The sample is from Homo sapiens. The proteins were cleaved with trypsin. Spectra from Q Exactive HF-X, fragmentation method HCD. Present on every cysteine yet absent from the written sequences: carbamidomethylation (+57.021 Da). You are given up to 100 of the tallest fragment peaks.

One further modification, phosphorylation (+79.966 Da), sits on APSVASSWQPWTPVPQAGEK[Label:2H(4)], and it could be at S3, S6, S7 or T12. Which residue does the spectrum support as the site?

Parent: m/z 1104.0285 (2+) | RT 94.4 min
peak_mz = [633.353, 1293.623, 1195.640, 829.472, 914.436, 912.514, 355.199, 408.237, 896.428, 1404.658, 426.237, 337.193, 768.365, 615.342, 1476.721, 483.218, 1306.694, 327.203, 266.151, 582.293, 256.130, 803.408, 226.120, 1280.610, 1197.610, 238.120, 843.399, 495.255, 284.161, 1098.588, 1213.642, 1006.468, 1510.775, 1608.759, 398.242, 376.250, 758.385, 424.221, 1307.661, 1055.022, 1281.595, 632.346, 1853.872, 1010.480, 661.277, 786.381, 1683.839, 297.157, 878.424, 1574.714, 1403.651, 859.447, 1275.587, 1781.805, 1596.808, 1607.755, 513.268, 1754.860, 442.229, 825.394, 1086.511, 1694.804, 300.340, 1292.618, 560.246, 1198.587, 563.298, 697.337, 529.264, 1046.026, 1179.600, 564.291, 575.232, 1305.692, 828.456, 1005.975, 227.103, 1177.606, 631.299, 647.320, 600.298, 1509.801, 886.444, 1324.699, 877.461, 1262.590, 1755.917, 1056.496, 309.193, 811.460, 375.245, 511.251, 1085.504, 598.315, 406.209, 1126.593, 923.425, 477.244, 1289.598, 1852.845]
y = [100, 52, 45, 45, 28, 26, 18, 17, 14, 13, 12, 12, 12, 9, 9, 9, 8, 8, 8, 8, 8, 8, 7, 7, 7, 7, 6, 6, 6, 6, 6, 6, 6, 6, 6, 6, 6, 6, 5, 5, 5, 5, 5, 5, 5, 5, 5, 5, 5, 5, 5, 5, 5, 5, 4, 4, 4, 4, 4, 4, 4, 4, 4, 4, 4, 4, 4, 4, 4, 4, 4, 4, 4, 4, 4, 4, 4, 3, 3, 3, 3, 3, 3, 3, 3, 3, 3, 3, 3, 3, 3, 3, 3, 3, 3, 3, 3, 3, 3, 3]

The peptide is APSVASSWQPWT[Phospho]PVPQAGEK[Label:2H(4)]; the site is T12. The ion evidence from b9 at 914.436, y9 at 1010.480 and y11 at 1293.623 matches a modified T12 and not a modification on S7. b9 at 914.436, y9 at 1010.480 and y11 at 1293.623 will fit T12 but will not fit S6. The modification must be on T12, not on S3, to fit b4 at 355.199, b9 at 914.436 and y11 at 1293.623.

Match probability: 0.99
Annotated peaks: 408.237 (y4) | 633.353 (y6) | 829.472 (y8) | 1010.480 (y9) | 1293.623 (y11) | 647.320 (y11^2) | 1607.755 (y13) | 1694.804 (y14) | 1781.805 (y15) | 1852.845 (y16) | 256.130 (b3) | 355.199 (b4) | 426.237 (b5) | 513.268 (b6) | 600.298 (b7) | 786.381 (b8) | 914.436 (b9) | 1574.714 (b14) | 615.342 (y6-18) | 811.460 (y8-18) | 912.514 (y9-98) | 1098.588 (y10-98) | 1195.640 (y11-98) | 1275.587 (y11-18) | 598.315 (y11-98^2) | 1403.651 (y12-18) | 1404.658 (y12-17) | 1509.801 (y13-98) | 1596.808 (y14-98) | 1683.839 (y15-98) | 1754.860 (y16-98) | 238.120 (b3-18) | 337.193 (b4-18) | 495.255 (b6-18) | 582.293 (b7-18) | 768.365 (b8-18) | 896.428 (b9-18) | 1280.610 (b12-98) | 1476.721 (b14-98) | 327.203 (a4) | 398.242 (a5) | 758.385 (a8) | 886.444 (a9) | 1055.022 (precursor-98^2) | 226.120 (int QP) | 266.151 (int PSV-18) | 284.161 (int PSV) | 297.157 (int PQA) | 442.229 (int PSVAS) | 483.218 (int PQAGE) | 529.264 (int PSVASS) | 661.277 (int PWT[Phospho]PV) | 1608.759 (y13+i)